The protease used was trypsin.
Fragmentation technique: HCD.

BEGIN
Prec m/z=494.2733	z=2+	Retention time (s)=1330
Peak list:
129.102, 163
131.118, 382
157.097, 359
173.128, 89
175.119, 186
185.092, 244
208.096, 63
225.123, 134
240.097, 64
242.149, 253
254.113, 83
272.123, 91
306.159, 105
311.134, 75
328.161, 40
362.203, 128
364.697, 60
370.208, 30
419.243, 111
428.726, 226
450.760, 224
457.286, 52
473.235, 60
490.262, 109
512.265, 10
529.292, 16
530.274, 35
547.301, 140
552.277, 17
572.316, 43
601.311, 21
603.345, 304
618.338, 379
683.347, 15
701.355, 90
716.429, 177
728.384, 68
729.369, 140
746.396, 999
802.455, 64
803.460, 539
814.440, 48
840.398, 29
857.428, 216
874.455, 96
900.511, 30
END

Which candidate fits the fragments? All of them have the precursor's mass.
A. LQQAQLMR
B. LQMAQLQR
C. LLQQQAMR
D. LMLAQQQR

LQQAQLMR, candidate A.

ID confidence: 0.95
Interpreted peaks:
- 175.119: y1+
- 306.159: y2+
- 419.243: y3+
- 547.301: y4+
- 618.338: y5+
- 746.396: y6+
- 874.455: y7+
- 242.149: b2+
- 370.208: b3+
- 529.292: y4-H2O+
- 530.274: y4-NH3+
- 601.311: y5-NH3+
- 729.369: y6-NH3+
- 857.428: y7-NH3+
- 225.123: b2-NH3+
- 552.277: b5-NH3+
- 328.161: int. QQA